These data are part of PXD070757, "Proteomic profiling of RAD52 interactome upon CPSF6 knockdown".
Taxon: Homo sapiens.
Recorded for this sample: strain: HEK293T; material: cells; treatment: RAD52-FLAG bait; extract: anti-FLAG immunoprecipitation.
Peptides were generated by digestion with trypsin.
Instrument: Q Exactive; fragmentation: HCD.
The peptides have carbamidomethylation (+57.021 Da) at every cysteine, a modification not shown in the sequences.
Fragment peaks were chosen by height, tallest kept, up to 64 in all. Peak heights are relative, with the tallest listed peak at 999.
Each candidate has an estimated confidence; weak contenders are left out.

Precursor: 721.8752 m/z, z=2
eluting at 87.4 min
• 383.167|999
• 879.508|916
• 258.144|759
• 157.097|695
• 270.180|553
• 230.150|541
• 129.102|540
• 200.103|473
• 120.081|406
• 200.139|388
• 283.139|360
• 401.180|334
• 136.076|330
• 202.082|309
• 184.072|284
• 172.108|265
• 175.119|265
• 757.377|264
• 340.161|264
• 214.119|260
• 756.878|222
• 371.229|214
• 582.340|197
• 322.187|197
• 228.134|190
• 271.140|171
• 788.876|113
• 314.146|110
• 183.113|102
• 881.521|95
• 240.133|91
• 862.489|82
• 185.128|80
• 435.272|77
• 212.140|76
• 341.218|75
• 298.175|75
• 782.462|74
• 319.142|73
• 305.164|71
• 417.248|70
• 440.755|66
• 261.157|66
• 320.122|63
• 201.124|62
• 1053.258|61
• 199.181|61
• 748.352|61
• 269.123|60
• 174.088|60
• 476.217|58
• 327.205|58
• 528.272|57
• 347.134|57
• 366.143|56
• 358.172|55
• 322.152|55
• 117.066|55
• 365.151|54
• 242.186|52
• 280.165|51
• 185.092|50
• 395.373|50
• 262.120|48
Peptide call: [+43.0058]-GVNSYPSLFIFR (80%)
Observed mass: 1441.736 Da
Identified fragments: imm(F) = 120.081, imm(Y) = 136.076, a2 = 172.108, y1 = 175.119, b2 = 200.103, PSL-H2O internal = 280.165, PSL internal = 298.175, y2-NH3 = 305.164, b3 = 314.146, y2 = 322.187, b4-H2O = 383.167, b4 = 401.180, y3 = 435.272, y4 = 582.340, y6 = 782.462, y7-NH3 = 862.489, y7 = 879.508